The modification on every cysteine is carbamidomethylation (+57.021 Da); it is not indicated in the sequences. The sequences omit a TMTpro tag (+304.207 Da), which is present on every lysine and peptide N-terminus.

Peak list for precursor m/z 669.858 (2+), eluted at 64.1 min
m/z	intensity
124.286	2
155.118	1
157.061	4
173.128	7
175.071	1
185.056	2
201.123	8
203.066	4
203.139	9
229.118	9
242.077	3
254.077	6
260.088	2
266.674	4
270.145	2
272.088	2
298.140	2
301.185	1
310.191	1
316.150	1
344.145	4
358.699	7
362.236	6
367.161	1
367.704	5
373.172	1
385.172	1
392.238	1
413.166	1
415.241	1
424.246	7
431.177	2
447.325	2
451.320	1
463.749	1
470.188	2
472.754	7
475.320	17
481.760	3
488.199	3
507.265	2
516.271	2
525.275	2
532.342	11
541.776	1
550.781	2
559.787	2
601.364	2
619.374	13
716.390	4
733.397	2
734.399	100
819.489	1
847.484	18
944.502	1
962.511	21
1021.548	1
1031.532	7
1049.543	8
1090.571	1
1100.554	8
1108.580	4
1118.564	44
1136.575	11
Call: GLGSDLDSSLA
Certainty: 99%
Modified residues: only the fixed ones
Chemical formula: C50[13C]7H96N12[15N]2O22
Intensity explained: 80%
Bond coverage: 9 of 10
Protein's organism: Mus musculus
Neutral mass: 1337.701 Da
Cleavage: one end was not made by the enzyme
Peak identities: [(203.14, "y2 +LA"), (362.24, "b1 +G"), (475.32, "b2 +L"), (532.34, "b3 +G"), (619.37, "b4 +S"), (734.40, "b5 +D"), (847.48, "b6 +L"), (962.51, "b7 +D"), (1049.54, "b8 +S"), (1136.58, "b9 +S"), (601.36, "b4-H2O"), (716.39, "b5-H2O"), (944.50, "b7-H2O"), (1031.53, "b8-H2O"), (1118.56, "b9-H2O"), (447.33, "a2"), (819.49, "a6"), (1021.55, "a8"), (1108.58, "a9"), (157.06, "int. SS-H2O"), (173.13, "int. SL-CO"), (175.07, "int. SS"), (185.06, "int. SD-H2O"), (201.12, "int. SL"), (203.07, "int. SD"), (229.12, "int. DL"), (242.08, "int. GSD-H2O"), (260.09, "int. GSD"), (298.14, "int. SDL-H2O"), (316.15, "int. SDL"), (344.15, "int. DLD"), (373.17, "int. LGSD"), (431.18, "int. SDLD")]

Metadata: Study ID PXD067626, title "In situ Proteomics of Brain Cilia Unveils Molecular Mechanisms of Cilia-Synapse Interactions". Origin (species): Mus musculus. Sample details: extract: streptavidin-enriched biotinylated proteins; fraction: fraction 1. Digested with trypsin. The fragments were produced by HCD.